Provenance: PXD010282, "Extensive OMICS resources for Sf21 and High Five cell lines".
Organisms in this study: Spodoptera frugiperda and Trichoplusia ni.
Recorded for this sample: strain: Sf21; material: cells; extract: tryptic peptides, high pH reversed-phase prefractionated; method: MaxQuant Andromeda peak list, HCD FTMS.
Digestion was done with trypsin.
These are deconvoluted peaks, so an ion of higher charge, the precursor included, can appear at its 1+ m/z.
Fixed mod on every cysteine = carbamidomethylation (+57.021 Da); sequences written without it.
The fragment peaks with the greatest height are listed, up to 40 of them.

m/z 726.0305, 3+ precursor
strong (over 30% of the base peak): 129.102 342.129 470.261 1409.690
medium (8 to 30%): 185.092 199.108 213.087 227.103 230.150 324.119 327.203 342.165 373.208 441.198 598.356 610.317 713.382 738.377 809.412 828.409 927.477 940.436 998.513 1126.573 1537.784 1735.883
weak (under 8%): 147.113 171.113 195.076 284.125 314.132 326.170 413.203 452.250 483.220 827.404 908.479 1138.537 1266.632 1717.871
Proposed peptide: DPEVPTKPADGAAVDDKPPEK (confident, 99%)
Modified residues: none
Chemical formula: C94H150N24O35
Calculated mass: 2175.0695 Da
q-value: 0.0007
Precursor neutral mass: 2175.070 Da
Order not fixed by the main ion series: D1-P2, P5-T6, P8-D10, G11-A12, P19-E20
Peak labels: 129.102 [y1-H2O], 147.113 [y1], 171.113 [internal-AV], 185.092 [a2], 195.076 [b2-H2O], 199.108 [internal-PT], 213.087 [b2], 227.103 [internal-PE], 230.150 [internal-TK], 284.125 [internal-PAD], 314.132 [a3], 324.119 [b3-H2O], 326.170 [internal-PEV], 327.203 [internal-PTK], 342.129 [b3], 373.208 [y3], 413.203 [a4], 441.198 [b4], 452.250 [y4-H2O], 470.261 [y4], 483.220 [internal-PADGAA], 598.356 [y5], 610.317 [internal-PTKPAD], 713.382 [y6], 828.409 [y7], 927.477 [y8], 998.513 [y9], 1126.573 [y11], 1409.690 [y14], 1537.784 [y15], 1717.871 [y17-H2O], 1735.883 [y17]